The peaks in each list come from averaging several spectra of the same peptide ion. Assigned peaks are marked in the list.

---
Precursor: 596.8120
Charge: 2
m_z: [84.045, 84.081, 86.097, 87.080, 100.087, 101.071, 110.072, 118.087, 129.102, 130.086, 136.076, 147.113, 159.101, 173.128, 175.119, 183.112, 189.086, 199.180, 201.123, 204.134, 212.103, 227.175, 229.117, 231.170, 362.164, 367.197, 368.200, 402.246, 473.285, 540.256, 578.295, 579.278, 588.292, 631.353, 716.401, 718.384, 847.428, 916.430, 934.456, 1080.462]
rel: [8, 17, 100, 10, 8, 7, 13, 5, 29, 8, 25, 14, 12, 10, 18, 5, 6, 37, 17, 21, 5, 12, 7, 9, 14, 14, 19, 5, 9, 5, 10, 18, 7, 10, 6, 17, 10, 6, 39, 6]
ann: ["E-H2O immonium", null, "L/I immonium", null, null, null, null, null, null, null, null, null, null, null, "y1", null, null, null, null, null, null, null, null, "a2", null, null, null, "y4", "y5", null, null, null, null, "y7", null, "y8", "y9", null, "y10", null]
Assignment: II[+31.9898]SESGTAAGVR, 0.99
Mods: dioxidation on I2
Molecular formula: C48H85N15O20
Explained intensity: 38%
Protein match: Alanine--tRNA ligase (alaS, P00957)
Position in protein: 682-693
Organism: Escherichia coli
Order taken from the database: I1-I2, G6-T7, A9-V11

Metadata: Sampled organism(s): Escherichia coli. Peptide fragmentation: HCD.